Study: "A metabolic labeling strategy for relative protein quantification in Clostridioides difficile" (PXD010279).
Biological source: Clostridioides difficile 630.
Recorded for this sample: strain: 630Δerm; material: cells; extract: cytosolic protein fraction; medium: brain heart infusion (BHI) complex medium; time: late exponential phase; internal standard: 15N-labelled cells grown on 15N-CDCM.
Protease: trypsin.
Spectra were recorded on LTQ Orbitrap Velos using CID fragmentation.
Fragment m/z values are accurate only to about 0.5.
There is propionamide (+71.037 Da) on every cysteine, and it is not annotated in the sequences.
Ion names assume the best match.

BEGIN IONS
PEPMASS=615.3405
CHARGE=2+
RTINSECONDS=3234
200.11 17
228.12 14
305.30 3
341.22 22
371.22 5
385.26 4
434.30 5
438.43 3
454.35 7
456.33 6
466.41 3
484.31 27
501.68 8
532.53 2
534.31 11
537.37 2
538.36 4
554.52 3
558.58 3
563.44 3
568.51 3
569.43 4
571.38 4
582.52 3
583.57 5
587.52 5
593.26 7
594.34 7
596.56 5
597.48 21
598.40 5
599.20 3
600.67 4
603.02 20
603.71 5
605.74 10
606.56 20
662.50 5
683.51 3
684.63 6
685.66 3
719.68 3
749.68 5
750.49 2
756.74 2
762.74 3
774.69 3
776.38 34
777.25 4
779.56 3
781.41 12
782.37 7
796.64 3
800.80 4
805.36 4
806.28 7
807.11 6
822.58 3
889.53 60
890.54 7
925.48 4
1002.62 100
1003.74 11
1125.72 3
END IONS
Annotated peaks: y3 +TGK (305.30), y4 +E (434.30), y6 +DL (662.50), y7 +N (776.38), y8 +I (889.53), y9 +I (1002.62), y9^2 (501.68), b2 +NI (228.12), b3 +I (341.22), b4 +I (454.35), b5 +N (568.51), b6 +D (683.51), b8 +LE (925.48), a2 (200.11), precursor-H2O^2 (606.56), y7 M+1 (777.25), y8 M+1 (890.54), y9 M+1 (1003.74)
Possible identities: {"NIIINDLETGK": 0.99}
Modified residues: none | Monoisotopic mass: 1228.6663 Da | Bond coverage: 7 of 10 | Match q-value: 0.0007 | Source protein: Glutamine--tRNA ligase (glnS, Q188C8) | Position in protein: 13-23 | Precursor neutral mass: 1228.666 Da | Order not fixed by the main ion series: N1-I2, T9-K11